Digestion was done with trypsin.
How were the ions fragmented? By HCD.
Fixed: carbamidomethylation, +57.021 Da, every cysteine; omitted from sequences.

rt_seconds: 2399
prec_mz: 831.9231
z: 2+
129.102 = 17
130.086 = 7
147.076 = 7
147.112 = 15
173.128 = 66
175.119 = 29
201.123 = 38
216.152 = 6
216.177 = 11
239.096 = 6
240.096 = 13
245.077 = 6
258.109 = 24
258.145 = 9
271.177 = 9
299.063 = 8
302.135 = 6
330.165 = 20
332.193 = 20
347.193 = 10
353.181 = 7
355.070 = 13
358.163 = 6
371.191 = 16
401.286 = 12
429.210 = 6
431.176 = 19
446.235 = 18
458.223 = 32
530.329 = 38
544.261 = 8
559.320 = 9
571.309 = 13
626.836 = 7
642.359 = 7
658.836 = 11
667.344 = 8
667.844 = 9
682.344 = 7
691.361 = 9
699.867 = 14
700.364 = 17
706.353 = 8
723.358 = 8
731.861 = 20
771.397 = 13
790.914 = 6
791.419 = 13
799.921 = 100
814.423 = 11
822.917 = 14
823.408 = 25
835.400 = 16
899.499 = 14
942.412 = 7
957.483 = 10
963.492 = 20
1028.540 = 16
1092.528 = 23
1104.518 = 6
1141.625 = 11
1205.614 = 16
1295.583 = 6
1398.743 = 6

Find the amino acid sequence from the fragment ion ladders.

Precursor m/z 831.9231 at 2+ works out to 1661.832 Da neutral mass.

With water plus a proton (19.018) as the starting point, the y ladder from the C-terminus reads:
y1 147.112: +128.094 = K
y3 332.193: +185.081 = a gap that may be A + N, or G + Q (this step gives no order)
y4 446.235: +114.042 = N
y5 559.320: +113.085 = L/I
y6 706.353: +147.033 = M(+15.99)
y7 835.400: +129.047 = E
y8 963.492: +128.092 = K
y9 1092.528: +129.036 = E
y10 1205.614: +113.086 = L/I
From the last y ion to the intact peptide (MH+): 457.22 = a gap that this step does not resolve

Stepping through the b ions from the N-terminus, beginning from a proton (1.007):
b2 201.123: +200.116 = a gap that may be L/I + S, or T + V (this step gives no order)
b3 330.165: +129.042 = E
b4 458.223: +128.058 = Q
b5 571.309: +113.086 = L/I
b 957.483: +386.174 = a gap that this step does not resolve
b 1104.518: +147.035 = M(+15.99)

Partial sequence: <gap 200.116>EQLEKEM[Oxidation]LN<gap 185.081>K. L = Leu or Ile.

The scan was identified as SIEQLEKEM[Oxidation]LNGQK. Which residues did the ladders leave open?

- SI: calculated 200.116, observed 200.116
- GQ: calculated 185.080, observed 185.081
Whole peptide: calculated 1661.829 Da, measured 1661.832.

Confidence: 99%
Interpreted peaks:
129.102	y1-H2O
130.086	y1-NH3
147.112	y1
173.128	a2
201.123	b2
240.096	int. EQ-H2O
258.109	int. EQ
258.145	y2-NH3
330.165	b3
332.193	y3
353.181	int. IEQ-H2O
371.191	int. IEQ
429.210	y4-NH3
446.235	y4
458.223	b4
559.320	y5
571.309	b5
642.359	y6-CH4SO
658.836	y11-NH3(2+)
667.344	y11(2+)
667.844	y11(2+)+i
682.344	b6-H2O
699.867	y12-CH4SO(2+)
700.364	y12-CH4SO(2+)+i
706.353	y6
723.358	y12-NH3(2+)
731.861	y12(2+)
771.397	y7-CH4SO
799.921	precursor-CH4SO(2+)
822.917	precursor-H2O(2+)
823.408	precursor-NH3(2+)
835.400	y7
957.483	b8
963.492	y8
1028.540	y9-CH4SO
1092.528	y9
1104.518	b9
1141.625	y10-CH4SO
1205.614	y10